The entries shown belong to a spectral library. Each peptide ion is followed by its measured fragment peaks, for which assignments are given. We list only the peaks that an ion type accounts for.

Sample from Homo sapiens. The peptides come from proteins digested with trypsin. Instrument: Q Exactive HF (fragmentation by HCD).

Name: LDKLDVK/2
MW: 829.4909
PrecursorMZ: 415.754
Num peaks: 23
129.102 100 y1-H2O
130.086 37 y1-NH3
147.113 70 y1
201.123 21 a2
228.171 12 y2-H2O
229.118 17 b2
246.181 97 y2
293.184 8 y5-NH3 2+
301.697 5 y5 2+
339.203 10 b3-H2O
340.187 5 b3-NH3
357.213 28 b3
359.212 9 y6 2+
361.208 14 y3
452.286 11 b4-H2O
456.284 8 y4-H2O
470.298 9 b4
472.240 26 int. DKLD
474.292 22 y4
584.375 5 y5-H2O
585.324 34 b5
602.387 31 y5
717.420 40 y6
How sure: 99%

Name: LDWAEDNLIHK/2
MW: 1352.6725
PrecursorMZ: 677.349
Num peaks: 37
129.102 10 y1-H2O
130.086 8 y1-NH3
147.113 13 y1
159.092 100 imm. W
200.139 3 int. NL-CO
201.124 12 a2
228.134 4 int. NL
229.118 12 b2
230.130 7 int. WA-CO
251.151 4 int. IH
258.124 8 int. WA
266.161 17 y2-H2O
274.119 9 int. DW-CO
284.172 36 y2
302.114 9 int. DW
343.162 3 int. DNL
373.150 4 int. DWA
397.189 3 b3-H2O
397.256 8 y3
415.198 12 b3
470.248 2 y8 2+
472.202 3 int. EDNL
486.235 5 b4
502.194 3 int. DWAE
510.340 3 y4
554.775 13 y9-NH3 2+
563.288 8 y9 2+
620.800 4 y10 2+
624.383 9 y5
739.409 15 y6
850.443 6 y7-H2O
868.452 32 y7
921.478 4 y8-H2O
939.490 41 y8
957.429 3 b8
1125.568 11 y9
1240.597 6 y10
How sure: 99%

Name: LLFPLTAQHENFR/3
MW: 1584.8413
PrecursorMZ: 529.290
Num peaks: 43
120.081 69 imm. F
175.119 11 y1
183.149 43 int. PL-CO
187.144 4 int. LT-CO
199.180 100 a2
211.144 27 int. PL
215.139 6 int. LT
217.133 15 int. FP-CO
227.175 58 b2
245.128 14 int. FP
268.165 4 int. LTA-H2O
286.176 4 int. LTA
294.181 6 int. PLT-H2O
312.191 12 int. PLT
322.187 4 y2
351.669 5 y5 2+
383.228 5 int. PLTA
404.875 18 y10 3+
406.693 5 y6-H2O 2+
407.185 6 y6-NH3 2+
415.699 4 y6 2+
436.230 12 y3
451.216 10 y7 2+
459.259 4 int. FPLT
492.736 5 y8-H2O 2+
501.741 37 y8 2+
511.288 4 int. PLTAQ
549.278 8 y9-H2O 2+
558.283 21 y9 2+
565.272 21 y4
597.802 12 y10-H2O 2+
598.303 13 y10-H2O 2+ isotope
606.809 68 y10 2+
671.337 4 y11-H2O 2+
680.344 21 y11 2+
702.331 42 y5
813.363 4 y6-NH3
830.391 21 y6
901.427 31 y7
985.446 3 y8-NH3
1002.473 50 y8
1115.559 18 y9
1212.607 5 y10
How sure: 99%

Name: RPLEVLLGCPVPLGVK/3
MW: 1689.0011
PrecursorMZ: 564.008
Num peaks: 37
129.102 10 y1-H2O
130.086 7 y1-NH3
147.113 11 y1
161.038 5 int. GC
169.134 21 int. PV-CO
171.113 8 int. LG
175.119 4 b3-H2O 2+
183.149 6 int. PL-CO
197.128 12 int. PV
199.181 35 int. LL-CO
211.144 6 int. PL
227.175 11 int. LL
268.165 11 int. PLG
274.122 4 int. LGC
303.203 11 y3
354.724 10 b6 2+
355.234 13 y7 2+
367.233 13 int. VPLG
411.266 4 b7 2+
439.776 5 b8 2+
496.288 25 b4
513.340 100 y5
567.362 9 a5
595.356 63 b5
612.409 7 y6
680.444 23 a6
708.440 96 b6
709.454 67 y7
793.528 8 a7
795.451 5 y8-NH3
812.468 9 y8
821.523 11 b7
869.491 40 y9
878.545 15 b8
953.558 6 a9
981.555 10 b9
982.569 10 y10
How sure: 99%